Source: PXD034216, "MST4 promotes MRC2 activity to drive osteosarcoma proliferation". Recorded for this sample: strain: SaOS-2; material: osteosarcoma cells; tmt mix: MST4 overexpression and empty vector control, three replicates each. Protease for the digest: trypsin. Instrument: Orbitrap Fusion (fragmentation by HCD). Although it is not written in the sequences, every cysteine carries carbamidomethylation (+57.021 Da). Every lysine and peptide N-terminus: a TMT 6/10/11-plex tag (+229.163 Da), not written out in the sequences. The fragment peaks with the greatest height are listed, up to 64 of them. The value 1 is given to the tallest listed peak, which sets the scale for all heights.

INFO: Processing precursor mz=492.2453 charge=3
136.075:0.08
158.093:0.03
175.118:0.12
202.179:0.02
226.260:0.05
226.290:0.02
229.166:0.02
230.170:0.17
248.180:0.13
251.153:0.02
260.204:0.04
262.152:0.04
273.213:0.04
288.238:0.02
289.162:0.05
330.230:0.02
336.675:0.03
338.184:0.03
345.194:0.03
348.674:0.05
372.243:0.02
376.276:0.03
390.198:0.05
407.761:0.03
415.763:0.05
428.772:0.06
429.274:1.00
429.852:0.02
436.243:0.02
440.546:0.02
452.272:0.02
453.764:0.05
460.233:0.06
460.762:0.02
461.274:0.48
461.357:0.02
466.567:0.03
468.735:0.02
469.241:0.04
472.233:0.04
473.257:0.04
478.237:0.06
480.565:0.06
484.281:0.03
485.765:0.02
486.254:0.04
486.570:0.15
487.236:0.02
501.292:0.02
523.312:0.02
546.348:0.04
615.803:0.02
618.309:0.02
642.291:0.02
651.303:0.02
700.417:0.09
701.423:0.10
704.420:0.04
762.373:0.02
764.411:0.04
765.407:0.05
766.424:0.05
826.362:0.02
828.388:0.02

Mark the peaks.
[(136.075, "imm(Y)"), (158.093, "y1-NH3"), (175.118, "y1"), (230.170, "whole tag"), (251.153, "b2²⁺"), (338.184, "y2"), (345.194, "b1"), (348.674, "y5²⁺"), (390.198, "b4²⁺"), (486.570, "precursor-NH3³⁺"), (501.292, "b2"), (642.291, "b8-NH3²⁺")]

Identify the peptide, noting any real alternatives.
1. DRYDSDRYR - 95%

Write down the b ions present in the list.
b1, b2 and b4.